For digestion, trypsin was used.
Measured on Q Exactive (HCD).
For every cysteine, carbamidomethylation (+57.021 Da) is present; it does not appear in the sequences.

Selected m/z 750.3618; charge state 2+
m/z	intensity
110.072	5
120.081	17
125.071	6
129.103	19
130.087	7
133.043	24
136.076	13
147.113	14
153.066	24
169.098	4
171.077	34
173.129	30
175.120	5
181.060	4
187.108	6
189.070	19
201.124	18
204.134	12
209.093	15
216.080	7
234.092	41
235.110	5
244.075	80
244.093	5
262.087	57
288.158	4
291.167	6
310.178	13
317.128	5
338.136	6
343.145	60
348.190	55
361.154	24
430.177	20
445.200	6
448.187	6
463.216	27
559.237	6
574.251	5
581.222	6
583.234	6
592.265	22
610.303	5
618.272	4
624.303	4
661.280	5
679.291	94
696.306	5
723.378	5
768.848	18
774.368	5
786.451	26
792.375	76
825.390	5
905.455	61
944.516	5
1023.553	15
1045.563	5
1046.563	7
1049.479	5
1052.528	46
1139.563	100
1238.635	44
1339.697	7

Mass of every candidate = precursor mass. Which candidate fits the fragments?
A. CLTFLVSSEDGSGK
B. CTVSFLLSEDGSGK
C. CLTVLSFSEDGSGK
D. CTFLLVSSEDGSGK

B - CTVSFLLSEDGSGK.

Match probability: 99%
Peak assignments: y11 at 1139.56; y7 at 679.29; b2-18 at 244.08; y8 at 792.38; y9 at 905.46; b3-18 at 343.15; b2 at 262.09; y4 at 348.19; y10 at 1052.53; y12 at 1238.64; a2 at 234.09; int TV-28 at 173.13; y5 at 463.22; a1 at 133.04; b3 at 361.15; y6 at 592.27; b4-18 at 430.18; y1-18 at 129.10; int TV at 201.12; imm(F) at 120.08; y1 at 147.11; y2 at 204.13; y1-17 at 130.09; y2-17 at 187.11; y3 at 291.17; y5-18 at 445.20; b4 at 448.19; y6-18 at 574.25; y8-18 at 774.37; int SF at 235.11; y7-18 at 661.28; int TVS at 288.16